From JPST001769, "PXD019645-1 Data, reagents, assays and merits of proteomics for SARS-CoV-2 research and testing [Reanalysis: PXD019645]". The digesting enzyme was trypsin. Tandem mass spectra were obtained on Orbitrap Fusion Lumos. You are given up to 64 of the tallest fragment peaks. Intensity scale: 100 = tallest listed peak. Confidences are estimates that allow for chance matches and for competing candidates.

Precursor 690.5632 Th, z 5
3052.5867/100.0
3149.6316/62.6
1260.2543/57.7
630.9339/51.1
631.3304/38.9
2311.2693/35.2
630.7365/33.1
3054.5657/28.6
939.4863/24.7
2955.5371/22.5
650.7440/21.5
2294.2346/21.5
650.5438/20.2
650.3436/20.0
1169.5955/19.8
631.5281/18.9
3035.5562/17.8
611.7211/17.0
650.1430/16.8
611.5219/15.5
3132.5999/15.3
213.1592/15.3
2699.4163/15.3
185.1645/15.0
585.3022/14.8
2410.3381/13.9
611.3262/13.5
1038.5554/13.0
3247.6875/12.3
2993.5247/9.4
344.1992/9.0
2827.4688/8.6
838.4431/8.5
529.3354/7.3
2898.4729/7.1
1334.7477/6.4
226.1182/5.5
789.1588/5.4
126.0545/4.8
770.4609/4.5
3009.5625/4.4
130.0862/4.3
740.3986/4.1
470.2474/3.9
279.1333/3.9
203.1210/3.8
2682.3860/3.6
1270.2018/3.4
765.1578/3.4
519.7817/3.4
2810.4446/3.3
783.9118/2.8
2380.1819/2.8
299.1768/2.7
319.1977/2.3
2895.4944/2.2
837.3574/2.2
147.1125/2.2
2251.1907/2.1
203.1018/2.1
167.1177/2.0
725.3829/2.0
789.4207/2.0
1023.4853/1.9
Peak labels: 770.46 y6, 1334.75 y12, 2311.27 y21, 2410.34 y22, 1270.20 y23 2+, 2699.42 y24, 2827.47 y25, 2898.47 y26, 2955.54 y27, 3052.59 y28, 3149.63 y29, 630.74 y29 5+, 650.14 y30 5+, 203.10 b2, 2294.23 y21-NH3, 2682.39 y24-NH3, 2810.44 y25-NH3, 3035.56 y28-NH3, 3132.60 y29-NH3, 226.12 PGA internal, 630.93 y29 5+ isotope, 650.34 y30 5+ isotope, 650.54 y30 5+ 2nd isotope, 650.74 y30 5+ 3rd isotope
Sequence: TTPPPGAQC(cam)EVPASPQRPSRPGALPEQTRPLR
Conf.: 90%
Modifications: carbamidomethylation on C9
Molecular formula: C147H242N48O46S
Calculated mass: 3447.7794 Da
Mass error: +0.1 ppm
Bonds covered: 12 of 31
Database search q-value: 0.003
Stretches of unproven order: P12-R20, P21-E26, Q27-R32